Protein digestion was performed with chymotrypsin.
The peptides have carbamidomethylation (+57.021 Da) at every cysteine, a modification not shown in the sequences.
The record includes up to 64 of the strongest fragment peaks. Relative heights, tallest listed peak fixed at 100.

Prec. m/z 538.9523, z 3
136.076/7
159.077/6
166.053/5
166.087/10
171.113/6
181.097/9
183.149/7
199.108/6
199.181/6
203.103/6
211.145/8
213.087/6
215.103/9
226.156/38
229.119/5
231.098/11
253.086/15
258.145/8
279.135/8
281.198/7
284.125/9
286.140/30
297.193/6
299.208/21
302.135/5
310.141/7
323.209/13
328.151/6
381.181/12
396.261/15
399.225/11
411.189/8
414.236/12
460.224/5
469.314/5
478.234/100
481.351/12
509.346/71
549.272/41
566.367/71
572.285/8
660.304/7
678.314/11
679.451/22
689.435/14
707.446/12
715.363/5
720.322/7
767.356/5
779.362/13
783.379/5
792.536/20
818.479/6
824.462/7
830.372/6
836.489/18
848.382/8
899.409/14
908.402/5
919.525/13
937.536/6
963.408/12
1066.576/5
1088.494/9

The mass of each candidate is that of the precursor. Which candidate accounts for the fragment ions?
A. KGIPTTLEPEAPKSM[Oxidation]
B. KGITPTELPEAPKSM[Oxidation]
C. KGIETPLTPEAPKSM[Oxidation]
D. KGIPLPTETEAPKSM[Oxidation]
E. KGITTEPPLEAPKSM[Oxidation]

KGIPLPTETEAPKSM[Oxidation], option D.

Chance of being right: 99%
Fragment assignments:
166.053: y_1
171.113: internal GI
181.097: internal PT-H2O
183.149: internal IP-CO
199.108: internal PT
203.103: internal TE-CO
211.145: internal IP
213.087: internal TE-H2O
226.156: internal PK
231.098: internal TE
253.086: y_2
281.198: b_3-H2O
284.125: internal TEA-H2O
297.193: internal APK
299.208: b_3
302.135: internal TEA
310.141: internal PTE-H2O
328.151: internal PTE
381.181: y_3
396.261: b_4
414.236: y_4-CH4SO
460.224: y_4-H2O
478.234: y_4
481.351: a_5
509.346: b_5
549.272: y_5
660.304: y_6-H2O
678.314: y_6
679.451: a_7
689.435: b_7-H2O
707.446: b_7
715.363: y_13^2
779.362: y_7
818.479: b_8-H2O
836.489: b_8
908.402: y_8
919.525: b_9-H2O
937.536: b_9
1066.576: b_10
1088.494: y_10-H2O